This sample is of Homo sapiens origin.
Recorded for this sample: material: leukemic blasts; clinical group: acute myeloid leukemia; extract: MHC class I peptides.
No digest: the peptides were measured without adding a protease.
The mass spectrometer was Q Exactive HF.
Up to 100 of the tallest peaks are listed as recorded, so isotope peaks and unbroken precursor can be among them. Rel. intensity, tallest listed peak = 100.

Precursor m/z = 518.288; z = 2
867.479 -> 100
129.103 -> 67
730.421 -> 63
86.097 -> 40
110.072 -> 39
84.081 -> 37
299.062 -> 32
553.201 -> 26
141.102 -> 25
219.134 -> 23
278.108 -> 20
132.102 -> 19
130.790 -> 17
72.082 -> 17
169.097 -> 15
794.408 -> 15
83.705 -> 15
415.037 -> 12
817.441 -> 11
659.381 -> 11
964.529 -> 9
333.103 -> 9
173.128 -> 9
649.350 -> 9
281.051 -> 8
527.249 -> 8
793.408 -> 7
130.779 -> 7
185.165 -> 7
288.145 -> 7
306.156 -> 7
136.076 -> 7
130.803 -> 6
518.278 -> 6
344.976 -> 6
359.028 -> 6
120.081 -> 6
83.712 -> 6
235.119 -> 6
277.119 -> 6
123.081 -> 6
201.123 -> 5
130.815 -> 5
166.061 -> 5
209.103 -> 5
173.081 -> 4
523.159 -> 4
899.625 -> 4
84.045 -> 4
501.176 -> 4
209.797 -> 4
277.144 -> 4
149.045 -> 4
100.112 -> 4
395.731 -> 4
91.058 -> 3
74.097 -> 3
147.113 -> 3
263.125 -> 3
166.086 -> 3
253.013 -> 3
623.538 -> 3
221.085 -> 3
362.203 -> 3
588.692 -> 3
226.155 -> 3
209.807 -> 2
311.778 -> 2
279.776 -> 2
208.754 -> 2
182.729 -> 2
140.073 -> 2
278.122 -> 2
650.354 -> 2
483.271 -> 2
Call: APHARNGLSL
Match confidence: 99%
PTMs: none
Calculated monoisotopic mass: 1034.5621 Da
Matched intensity: 44%
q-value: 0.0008
Explained peaks: 86.097 is L/I immonium | 110.072 is H immonium | 132.102 is y1 | 141.102 is a2 | 169.097 is b2 | 201.123 is y2-H2O | 209.103 is int HA | 219.134 is y2 | 235.119 is int PH | 288.145 is b3-H2O | 306.156 is b3 | 659.381 is y6 | 730.421 is y7 | 817.441 is b8 | 867.479 is y8 | 964.529 is y9